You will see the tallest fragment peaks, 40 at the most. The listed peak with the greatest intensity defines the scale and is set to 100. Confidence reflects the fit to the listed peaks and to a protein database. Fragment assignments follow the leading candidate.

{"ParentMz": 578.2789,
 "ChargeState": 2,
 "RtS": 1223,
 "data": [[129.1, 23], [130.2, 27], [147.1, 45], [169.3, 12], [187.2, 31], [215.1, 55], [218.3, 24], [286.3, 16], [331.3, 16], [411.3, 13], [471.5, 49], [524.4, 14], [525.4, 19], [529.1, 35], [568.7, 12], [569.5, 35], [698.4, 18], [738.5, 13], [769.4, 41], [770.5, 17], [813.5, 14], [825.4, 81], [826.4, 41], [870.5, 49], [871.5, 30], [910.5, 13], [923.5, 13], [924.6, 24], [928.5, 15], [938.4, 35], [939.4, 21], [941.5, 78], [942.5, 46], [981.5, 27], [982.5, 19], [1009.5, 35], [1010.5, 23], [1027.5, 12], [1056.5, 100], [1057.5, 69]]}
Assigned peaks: 129.1 = y1-H2O, 130.2 = y1-NH3, 147.1 = y1, 187.2 = a2, 215.1 = b2, 218.3 = y2, 286.3 = b3, 331.3 = y3, 471.5 = y9 2+, 529.1 = y10 2+, 569.5 = p-H2O 2+, 698.4 = y6, 769.4 = y7, 770.5 = y7 13C, 825.4 = b8, 826.4 = b8 13C, 870.5 = y8, 871.5 = y8 13C, 910.5 = a9, 923.5 = y9-H2O, 938.4 = b9, 939.4 = b9 13C, 941.5 = y9, 942.5 = y9 13C, 981.5 = a10, 1009.5 = b10, 1010.5 = b10 13C, 1056.5 = y10, 1057.5 = y10 13C
Candidate: VDATAETDLAK with a sodium ion in place of a proton (+21.982 Da) (unlocalised)
Match confidence: very likely, 90%
Source protein: Protein disulfide-isomerase A4 (PDIA4, P13667)
Taxon: Homo sapiens

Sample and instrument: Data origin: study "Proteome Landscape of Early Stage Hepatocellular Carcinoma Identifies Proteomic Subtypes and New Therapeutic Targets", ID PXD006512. Sample organism: Homo sapiens. The protease used was trypsin. These are HCD spectra acquired on Orbitrap Fusion. The fragment scans are low resolution (about ±0.5 m/z).